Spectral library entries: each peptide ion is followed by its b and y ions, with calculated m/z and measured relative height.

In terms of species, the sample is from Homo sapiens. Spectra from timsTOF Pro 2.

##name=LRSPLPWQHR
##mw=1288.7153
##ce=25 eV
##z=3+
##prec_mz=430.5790
mz:357.224; height:431; annotation:b3
mz:440.236; height:611; annotation:y3
mz:454.277; height:583; annotation:b4
mz:567.361; height:847; annotation:b5
mz:626.316; height:1000; annotation:y4
mz:723.369; height:361; annotation:y5

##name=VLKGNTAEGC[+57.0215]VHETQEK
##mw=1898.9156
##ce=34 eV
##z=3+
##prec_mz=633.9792
mz:386.185; height:405; annotation:y6^2+
mz:505.262; height:509; annotation:y4
mz:512.319; height:535; annotation:b5
mz:515.735; height:689; annotation:y8^2+
mz:544.245; height:914; annotation:y9^2+
mz:565.287; height:103; annotation:b11^2+
mz:608.767; height:724; annotation:y10^2+
mz:633.817; height:267; annotation:b12^2+
mz:634.304; height:1000; annotation:y5
mz:644.285; height:112; annotation:y11^2+
mz:694.809; height:224; annotation:y12^2+
mz:751.831; height:586; annotation:y13^2+
mz:771.363; height:604; annotation:y6
mz:780.341; height:724; annotation:y14^2+
mz:812.891; height:509; annotation:b15^2+
mz:844.389; height:526; annotation:y15^2+
mz:870.432; height:276; annotation:y7
mz:870.468; height:216; annotation:b9
mz:877.412; height:86; annotation:b16^2+
mz:1030.462; height:466; annotation:y8
mz:1030.499; height:336; annotation:b10
mz:1087.484; height:612; annotation:y9
mz:1216.526; height:198; annotation:y10
mz:1266.626; height:241; annotation:b12
mz:1287.563; height:172; annotation:y11
mz:1502.654; height:181; annotation:y13
mz:1559.675; height:207; annotation:y14

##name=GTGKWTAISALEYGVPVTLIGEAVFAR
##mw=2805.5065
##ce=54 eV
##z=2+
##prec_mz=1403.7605
mz:246.156; height:1000; annotation:y2
mz:530.272; height:143; annotation:b5
mz:862.478; height:329; annotation:y8
mz:973.510; height:157; annotation:b10
mz:1272.731; height:843; annotation:y12
mz:1378.700; height:343; annotation:b13
mz:1534.790; height:157; annotation:b15
mz:1591.884; height:586; annotation:y15

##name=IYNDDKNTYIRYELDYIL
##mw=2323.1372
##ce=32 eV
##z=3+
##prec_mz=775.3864
mz:277.155; height:229; annotation:b2
mz:391.198; height:399; annotation:b3
mz:482.722; height:106; annotation:b8^2+
mz:621.251; height:64; annotation:b5
mz:749.346; height:46; annotation:b6
mz:844.899; height:422; annotation:b13^2+
mz:901.441; height:248; annotation:b14^2+
mz:909.967; height:124; annotation:y14^2+
mz:958.955; height:665; annotation:b15^2+
mz:1040.487; height:1000; annotation:b16^2+
mz:1084.567; height:266; annotation:y8
mz:1097.029; height:372; annotation:b17^2+
mz:1240.584; height:202; annotation:b10
mz:1575.805; height:46; annotation:y12

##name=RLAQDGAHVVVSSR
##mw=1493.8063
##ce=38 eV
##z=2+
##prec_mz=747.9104
mz:469.288; height:467; annotation:b4
mz:584.315; height:1000; annotation:b5
mz:641.337; height:350; annotation:b6
mz:712.374; height:700; annotation:b7
mz:854.484; height:750; annotation:y8
mz:911.506; height:167; annotation:y9
mz:1225.628; height:583; annotation:y12
mz:1320.702; height:617; annotation:b13
mz:1338.712; height:767; annotation:y13

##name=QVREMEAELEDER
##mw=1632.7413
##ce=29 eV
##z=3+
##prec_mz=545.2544
mz:304.162; height:733; annotation:y2
mz:419.188; height:813; annotation:y3
mz:422.703; height:160; annotation:b7^2+
mz:548.231; height:547; annotation:y4
mz:661.315; height:1000; annotation:y5
mz:703.814; height:733; annotation:y11^2+
mz:773.361; height:613; annotation:b6
mz:790.358; height:387; annotation:y6
mz:844.398; height:293; annotation:b7
mz:861.395; height:894; annotation:y7
mz:973.441; height:133; annotation:b8

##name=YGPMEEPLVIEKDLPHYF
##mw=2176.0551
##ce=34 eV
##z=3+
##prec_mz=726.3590
mz:318.145; height:846; annotation:b3
mz:329.150; height:754; annotation:y2
mz:449.185; height:723; annotation:b4
mz:460.237; height:892; annotation:y7^2+
mz:466.208; height:677; annotation:y3
mz:524.759; height:662; annotation:y8^2+
mz:563.261; height:338; annotation:y4
mz:578.228; height:215; annotation:b5
mz:581.301; height:446; annotation:y9^2+
mz:676.345; height:185; annotation:y5
mz:707.271; height:1000; annotation:b6
mz:735.903; height:646; annotation:y12^2+
mz:791.372; height:369; annotation:y6
mz:800.424; height:169; annotation:y13^2+
mz:856.434; height:815; annotation:b15^2+
mz:864.946; height:584; annotation:y14^2+
mz:917.407; height:477; annotation:b8
mz:919.467; height:169; annotation:y7
mz:930.466; height:584; annotation:y15^2+
mz:978.992; height:831; annotation:y16^2+
mz:1007.503; height:738; annotation:y17^2+
mz:1048.510; height:169; annotation:y8
mz:1161.594; height:185; annotation:y9

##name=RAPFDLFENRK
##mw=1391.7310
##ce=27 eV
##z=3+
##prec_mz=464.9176
mz:228.146; height:89; annotation:b2
mz:303.214; height:110; annotation:y2
mz:325.198; height:83; annotation:b3
mz:347.188; height:71; annotation:y5^2+
mz:403.730; height:81; annotation:y6^2+
mz:417.257; height:150; annotation:y3
mz:461.243; height:106; annotation:y7^2+
mz:472.267; height:181; annotation:b4
mz:546.299; height:509; annotation:y4
mz:587.294; height:1000; annotation:b5
mz:623.820; height:19; annotation:b10^2+
mz:693.368; height:540; annotation:y5
mz:700.378; height:112; annotation:b6
mz:806.452; height:94; annotation:y6
mz:847.446; height:64; annotation:b7
mz:921.479; height:67; annotation:y7
mz:976.489; height:23; annotation:b8
mz:1068.547; height:50; annotation:y8
mz:1236.637; height:40; annotation:y10

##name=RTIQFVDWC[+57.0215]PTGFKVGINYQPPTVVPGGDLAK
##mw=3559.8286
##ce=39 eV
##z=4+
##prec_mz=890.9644
mz:323.687; height:502; annotation:b5^2+
mz:331.234; height:314; annotation:y3
mz:373.221; height:255; annotation:b6^2+
mz:430.735; height:393; annotation:b7^2+
mz:446.261; height:96; annotation:y4
mz:499.299; height:368; annotation:b4
mz:503.282; height:255; annotation:y5
mz:523.775; height:46; annotation:b8^2+
mz:527.301; height:347; annotation:y11^2+
mz:575.827; height:1000; annotation:y12^2+
mz:603.790; height:163; annotation:b9^2+
mz:639.856; height:96; annotation:y13^2+
mz:646.367; height:88; annotation:b5
mz:657.357; height:255; annotation:y7
mz:721.388; height:54; annotation:y14^2+
mz:745.436; height:46; annotation:b6
mz:756.425; height:197; annotation:y8
mz:778.409; height:360; annotation:y15^2+
mz:804.885; height:42; annotation:b13^2+
mz:855.493; height:134; annotation:y9
mz:860.462; height:280; annotation:b7
mz:918.467; height:96; annotation:b15^2+
mz:946.977; height:54; annotation:b16^2+
mz:956.541; height:46; annotation:y10
mz:1003.519; height:46; annotation:b17^2+
mz:1046.542; height:176; annotation:b8
mz:1050.578; height:92; annotation:y20^2+
mz:1053.594; height:105; annotation:y11
mz:1060.541; height:142; annotation:b18^2+
mz:1079.089; height:50; annotation:y21^2+
mz:1142.073; height:42; annotation:b19^2+
mz:1150.647; height:213; annotation:y12
mz:1178.139; height:42; annotation:y23^2+
mz:1206.102; height:498; annotation:b20^2+
mz:1206.572; height:326; annotation:b9
mz:1258.154; height:105; annotation:y24^2+
mz:1404.673; height:54; annotation:b11
mz:1408.707; height:92; annotation:y26^2+
mz:1608.763; height:42; annotation:b13

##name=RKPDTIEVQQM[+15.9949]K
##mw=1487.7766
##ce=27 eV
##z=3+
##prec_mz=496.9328
mz:294.148; height:602; annotation:y2
mz:299.669; height:1000; annotation:b5^2+
mz:356.211; height:186; annotation:b6^2+
mz:420.732; height:432; annotation:b7^2+
mz:422.207; height:398; annotation:y3
mz:470.267; height:415; annotation:b8^2+
mz:497.283; height:339; annotation:b4
mz:550.265; height:93; annotation:y4
mz:598.325; height:483; annotation:b10^2+
mz:598.331; height:517; annotation:b5
mz:649.334; height:212; annotation:y5
mz:778.376; height:525; annotation:y6
mz:840.457; height:288; annotation:b7
mz:891.460; height:203; annotation:y7
mz:1067.584; height:220; annotation:b9

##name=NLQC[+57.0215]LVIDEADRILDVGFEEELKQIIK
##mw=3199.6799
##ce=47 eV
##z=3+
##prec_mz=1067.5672
mz:228.134; height:316; annotation:b2
mz:260.197; height:147; annotation:y2
mz:356.193; height:579; annotation:b3
mz:516.224; height:421; annotation:b4
mz:629.308; height:116; annotation:b5
mz:629.434; height:274; annotation:y5
mz:714.351; height:1000; annotation:b12^2+
mz:716.906; height:274; annotation:y12^2+
mz:728.376; height:600; annotation:b6
mz:742.519; height:400; annotation:y6
mz:774.419; height:105; annotation:y13^2+
mz:827.435; height:263; annotation:b14^2+
mz:841.460; height:411; annotation:b7
mz:884.949; height:453; annotation:b15^2+
mz:965.554; height:147; annotation:y16^2+
mz:1000.604; height:253; annotation:y8
mz:1123.107; height:526; annotation:y19^2+
mz:1129.646; height:126; annotation:y9
mz:1180.621; height:126; annotation:y20^2+
mz:1237.163; height:116; annotation:y21^2+
mz:1276.715; height:379; annotation:y10
mz:1286.697; height:137; annotation:y22^2+
mz:1333.736; height:274; annotation:y11
mz:1343.239; height:105; annotation:y23^2+
mz:1414.710; height:316; annotation:b24^2+
mz:1423.254; height:526; annotation:y24^2+
mz:1487.284; height:484; annotation:y25^2+